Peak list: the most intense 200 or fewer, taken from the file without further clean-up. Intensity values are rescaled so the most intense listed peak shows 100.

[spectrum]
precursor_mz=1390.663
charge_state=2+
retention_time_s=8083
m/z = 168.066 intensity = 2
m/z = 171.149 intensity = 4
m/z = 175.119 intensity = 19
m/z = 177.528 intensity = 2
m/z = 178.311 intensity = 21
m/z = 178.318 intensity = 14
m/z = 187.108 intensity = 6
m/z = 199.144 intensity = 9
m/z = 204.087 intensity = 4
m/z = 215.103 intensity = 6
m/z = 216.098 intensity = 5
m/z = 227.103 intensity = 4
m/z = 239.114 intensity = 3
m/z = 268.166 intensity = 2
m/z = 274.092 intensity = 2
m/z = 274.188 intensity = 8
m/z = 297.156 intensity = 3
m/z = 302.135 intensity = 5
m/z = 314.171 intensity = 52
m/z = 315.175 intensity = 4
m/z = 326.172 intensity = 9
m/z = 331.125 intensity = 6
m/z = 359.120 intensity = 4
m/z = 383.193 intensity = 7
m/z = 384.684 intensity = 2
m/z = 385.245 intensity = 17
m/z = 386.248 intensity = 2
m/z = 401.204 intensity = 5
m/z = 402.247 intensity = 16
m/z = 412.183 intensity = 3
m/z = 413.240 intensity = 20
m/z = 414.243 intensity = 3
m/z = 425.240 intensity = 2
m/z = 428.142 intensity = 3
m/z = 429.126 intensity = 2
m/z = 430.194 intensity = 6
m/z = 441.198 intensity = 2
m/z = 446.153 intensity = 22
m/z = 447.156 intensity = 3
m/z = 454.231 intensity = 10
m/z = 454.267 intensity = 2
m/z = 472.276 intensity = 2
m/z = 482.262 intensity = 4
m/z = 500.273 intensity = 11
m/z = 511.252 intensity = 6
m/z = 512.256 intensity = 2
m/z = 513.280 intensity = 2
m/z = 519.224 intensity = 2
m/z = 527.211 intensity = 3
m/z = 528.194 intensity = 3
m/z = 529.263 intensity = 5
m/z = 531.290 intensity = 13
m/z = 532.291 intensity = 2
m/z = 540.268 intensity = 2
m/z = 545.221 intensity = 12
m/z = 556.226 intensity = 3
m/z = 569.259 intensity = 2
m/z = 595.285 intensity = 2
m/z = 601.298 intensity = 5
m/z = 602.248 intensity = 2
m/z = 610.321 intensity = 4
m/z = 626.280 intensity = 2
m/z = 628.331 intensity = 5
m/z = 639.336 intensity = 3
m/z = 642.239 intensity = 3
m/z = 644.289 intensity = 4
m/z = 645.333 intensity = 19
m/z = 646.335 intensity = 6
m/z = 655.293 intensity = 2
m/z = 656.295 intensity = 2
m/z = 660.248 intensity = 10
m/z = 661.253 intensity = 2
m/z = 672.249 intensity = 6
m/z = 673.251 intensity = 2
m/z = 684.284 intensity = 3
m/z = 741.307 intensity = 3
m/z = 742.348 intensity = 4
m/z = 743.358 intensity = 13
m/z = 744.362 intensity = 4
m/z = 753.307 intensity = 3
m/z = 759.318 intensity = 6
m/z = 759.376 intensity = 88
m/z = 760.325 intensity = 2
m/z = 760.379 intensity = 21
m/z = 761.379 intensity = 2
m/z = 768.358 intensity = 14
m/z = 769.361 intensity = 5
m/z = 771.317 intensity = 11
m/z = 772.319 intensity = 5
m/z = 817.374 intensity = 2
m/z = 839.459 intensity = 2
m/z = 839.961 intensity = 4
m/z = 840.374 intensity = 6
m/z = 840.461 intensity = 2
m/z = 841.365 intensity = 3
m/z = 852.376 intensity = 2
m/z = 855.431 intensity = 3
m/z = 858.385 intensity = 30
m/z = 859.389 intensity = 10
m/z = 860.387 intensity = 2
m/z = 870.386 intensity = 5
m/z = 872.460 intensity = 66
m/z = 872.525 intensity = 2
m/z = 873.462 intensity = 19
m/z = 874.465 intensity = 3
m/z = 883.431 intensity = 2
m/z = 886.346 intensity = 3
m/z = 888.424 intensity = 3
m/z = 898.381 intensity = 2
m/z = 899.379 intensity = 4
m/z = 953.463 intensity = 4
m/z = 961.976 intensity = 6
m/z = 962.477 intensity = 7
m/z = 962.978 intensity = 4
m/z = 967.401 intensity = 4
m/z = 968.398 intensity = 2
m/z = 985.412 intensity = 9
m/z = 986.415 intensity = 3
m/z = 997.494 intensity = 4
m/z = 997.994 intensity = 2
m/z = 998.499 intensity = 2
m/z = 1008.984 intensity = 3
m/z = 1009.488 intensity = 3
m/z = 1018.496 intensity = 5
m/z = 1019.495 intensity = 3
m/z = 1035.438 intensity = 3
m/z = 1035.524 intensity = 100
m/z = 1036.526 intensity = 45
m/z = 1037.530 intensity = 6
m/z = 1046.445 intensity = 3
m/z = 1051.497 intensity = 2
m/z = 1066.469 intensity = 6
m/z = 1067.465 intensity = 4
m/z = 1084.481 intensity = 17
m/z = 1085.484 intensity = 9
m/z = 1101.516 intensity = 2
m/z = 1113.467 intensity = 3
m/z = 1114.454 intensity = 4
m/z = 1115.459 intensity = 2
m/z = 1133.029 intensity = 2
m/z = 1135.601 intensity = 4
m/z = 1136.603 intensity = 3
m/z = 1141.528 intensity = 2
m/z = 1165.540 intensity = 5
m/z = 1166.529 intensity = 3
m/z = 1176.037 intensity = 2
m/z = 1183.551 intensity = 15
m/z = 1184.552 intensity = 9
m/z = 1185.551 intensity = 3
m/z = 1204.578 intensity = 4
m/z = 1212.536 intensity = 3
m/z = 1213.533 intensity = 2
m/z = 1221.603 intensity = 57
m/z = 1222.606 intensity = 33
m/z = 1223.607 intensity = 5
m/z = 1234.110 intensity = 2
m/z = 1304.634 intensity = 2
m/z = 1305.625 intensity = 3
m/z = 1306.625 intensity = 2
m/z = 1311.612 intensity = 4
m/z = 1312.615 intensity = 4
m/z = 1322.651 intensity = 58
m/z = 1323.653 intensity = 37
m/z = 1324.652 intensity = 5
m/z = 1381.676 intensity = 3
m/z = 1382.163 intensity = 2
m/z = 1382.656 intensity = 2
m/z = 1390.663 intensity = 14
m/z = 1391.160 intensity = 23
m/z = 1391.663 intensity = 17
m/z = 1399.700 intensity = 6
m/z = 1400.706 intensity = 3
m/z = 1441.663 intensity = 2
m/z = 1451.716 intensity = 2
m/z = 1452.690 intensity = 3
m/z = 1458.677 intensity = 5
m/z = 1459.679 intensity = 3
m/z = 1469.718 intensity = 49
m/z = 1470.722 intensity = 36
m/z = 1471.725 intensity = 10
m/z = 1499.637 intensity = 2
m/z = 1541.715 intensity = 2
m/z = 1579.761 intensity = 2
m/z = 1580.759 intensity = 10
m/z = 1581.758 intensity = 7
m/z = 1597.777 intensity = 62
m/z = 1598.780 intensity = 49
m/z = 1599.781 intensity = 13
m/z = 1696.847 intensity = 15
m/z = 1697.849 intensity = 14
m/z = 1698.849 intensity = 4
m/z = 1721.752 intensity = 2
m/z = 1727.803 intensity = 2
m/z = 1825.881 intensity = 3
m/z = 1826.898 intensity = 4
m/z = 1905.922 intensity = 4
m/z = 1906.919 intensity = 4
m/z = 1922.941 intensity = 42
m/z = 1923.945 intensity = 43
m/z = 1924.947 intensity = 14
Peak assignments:
1035.524	y8+
759.376	y6+
872.460	y7+
1597.777	y12+
1322.651	y10+
1221.603	y9+
314.171	b3+
1469.718	y11+
1598.780	y12+ 13C
1036.526	y8+ 13C
1923.945	y15+ 13C
1922.941	y15+
1323.653	y10+ 13C
1470.722	y11+ 13C
1222.606	y9+ 13C
858.385	b8+
1391.160	p++ 13C
446.153	internal SQDD
760.379	y6+ 13C
413.240	b4+
645.333	y5+
175.119	y1+
873.462	y7+ 13C
385.245	a4+
1391.663	p++ 13C2
1084.481	b10+
402.247	y3+
1696.847	y13+
1183.551	b11+
1697.849	y13+ 13C
1390.663	p++
1924.947	y15+ 13C2
1599.781	y12+ 13C2
743.358	b7+
531.290	y4+
500.273	b5+
859.389	b8+ 13C
1580.759	y12-NH3+
454.231	internal PEVQ
1471.725	y11+ 13C2
199.144	b2+
326.172	internal PEV
1184.552	b11+ 13C
1085.484	b10+ 13C
274.188	y2+
962.477	y15++ 13C
1581.758	y12-NH3+ 13C
961.976	y15++
1037.530	y8+ 13C2
187.108	internal VS
331.125	internal SQD
215.103	internal VD
840.374	b8-H2O+
1066.469	b10-H2O+
646.335	y5+ 13C
430.194	internal DVSQ
1324.652	y10+ 13C2
1223.607	y9+ 13C2
628.331	b6+
1018.496	y8-NH3+
1165.540	b11-H2O+
401.204	internal VDVS
601.298	internal PEVQF
216.098	internal SQ
1458.677	b13+
302.135	internal DVS
742.348	y6-NH3+
315.175	b3+ 13C
1311.612	b12+
227.103	internal PE
744.362	b7+ 13C
1698.849	y13+ 13C2
359.120	internal QDD
953.463	y15-NH3++
1906.919	y15-NH3+ 13C
1826.898	y14+ 13C
1905.922	y15-NH3+
1312.615	b12+ 13C
482.262	b5-H2O+
610.321	b6-H2O+
1204.578	y9-NH3+
962.978	y15++ 13C2
171.149	a2+
1067.465	b10-H2O+ 13C
1452.690	y11-NH3+
1166.529	b11-NH3+
1019.495	y8-NH3+ 13C
874.465	y7+ 13C2
1305.625	y10-NH3+
1185.551	b11+ 13C2
1459.679	b13+ 13C
841.365	b8-NH3+
1825.881	y14+
447.156	internal SQDD 13C
414.243	b4+ 13C
855.431	y7-NH3+
1304.634	y10-H2O+
1541.715	b14-H2O+
441.198	internal DPEV
761.379	y6+ 13C2
386.248	a4+ 13C
1579.761	y12-H2O+
532.291	y4+ 13C
1441.663	b13-NH3+
1176.037	y19-NH3++
1451.716	y11-H2O+
860.387	b8+ 13C2
472.276	a5+
1306.625	y10-NH3+ 13C
1727.803	b15-H2O+
513.280	y4-H2O+
Best match: VVDVSQDDPEVQFTWYINNEQVR - 99%
Modified residues: none
Monoisotopic mass: 2779.3089 Da
Explained intensity: 82%
Bond coverage: 21 of 22
Precursor neutral mass: 2779.311 Da

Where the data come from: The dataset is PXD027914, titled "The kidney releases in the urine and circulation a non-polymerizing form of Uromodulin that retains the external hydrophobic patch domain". Sample from Homo sapiens. The sample: method: Orbitrap Fusion Lumos, trypsin digest, EThcD. Peptides were produced with trypsin as the protease. For these spectra the fragmentation method was HCD.